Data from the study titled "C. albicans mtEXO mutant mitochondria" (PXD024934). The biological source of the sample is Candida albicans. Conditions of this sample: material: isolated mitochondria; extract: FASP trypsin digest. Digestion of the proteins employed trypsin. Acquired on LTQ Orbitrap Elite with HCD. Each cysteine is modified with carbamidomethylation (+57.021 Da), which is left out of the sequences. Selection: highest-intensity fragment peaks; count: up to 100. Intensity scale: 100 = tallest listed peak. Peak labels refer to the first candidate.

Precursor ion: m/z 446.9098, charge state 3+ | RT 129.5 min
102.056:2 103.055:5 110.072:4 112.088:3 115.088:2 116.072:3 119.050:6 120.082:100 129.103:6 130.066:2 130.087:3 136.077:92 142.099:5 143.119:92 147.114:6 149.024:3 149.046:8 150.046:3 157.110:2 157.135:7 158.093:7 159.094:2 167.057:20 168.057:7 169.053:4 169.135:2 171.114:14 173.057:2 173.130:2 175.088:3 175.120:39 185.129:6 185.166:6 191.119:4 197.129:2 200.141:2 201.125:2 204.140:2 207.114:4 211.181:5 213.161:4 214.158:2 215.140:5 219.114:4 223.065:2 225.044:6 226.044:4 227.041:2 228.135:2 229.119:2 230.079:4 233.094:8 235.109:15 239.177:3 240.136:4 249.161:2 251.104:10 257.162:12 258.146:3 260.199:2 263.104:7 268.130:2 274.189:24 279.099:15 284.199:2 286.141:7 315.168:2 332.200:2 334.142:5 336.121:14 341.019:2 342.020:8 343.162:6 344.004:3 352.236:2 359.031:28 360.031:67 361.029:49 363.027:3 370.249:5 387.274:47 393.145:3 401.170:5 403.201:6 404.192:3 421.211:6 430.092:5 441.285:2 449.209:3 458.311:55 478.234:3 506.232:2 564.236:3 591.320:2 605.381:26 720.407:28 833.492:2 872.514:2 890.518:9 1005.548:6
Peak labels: 120.082 is immonium F | 143.119 is a2 | 136.077 is immonium Y | 458.311 is y4 | 387.274 is y3 | 175.120 is y1 | 720.407 is y6 | 605.381 is y5 | 274.189 is y2 | 279.099 is internal-YD | 235.109 is internal-DF-CO | 171.114 is b2 | 336.121 is internal-YDG | 257.162 is y2-NH3 | 251.104 is internal-YD-CO | 890.518 is y8 | 263.104 is internal-DF | 157.135 is internal-AL-CO | 286.141 is internal-DGI | 158.093 is y1-NH3 | 1005.548 is y9 | 185.166 is internal-LV-CO | 421.211 is a4 | 185.129 is internal-AL | 334.142 is internal-DFA | 401.170 is internal-DGID | 370.249 is y3-NH3 | 191.119 is internal-FA-CO | 219.114 is internal-FA | 213.161 is internal-LV | 478.234 is a5 | 449.209 is b4 | 112.088 is immonium R-NH3 | 332.200 is internal-FAL | 201.125 is internal-ID-CO | 229.119 is internal-ID | 441.285 is y4-NH3 | 506.232 is b5 | 833.492 is y7 | 284.199 is internal-ALV | 173.057 is internal-DG | 157.110 is y1-H2O
Matches:
1. GIYDGIDFALVR 99%
Theoretical neutral mass: 1337.6980 Da
Precursor error: +7.2 ppm
Matched intensity: 66%
Backbone bonds with an ion: 10 of 11
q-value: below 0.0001
Species: Candida albicans
Stretches of unproven order: G1-I2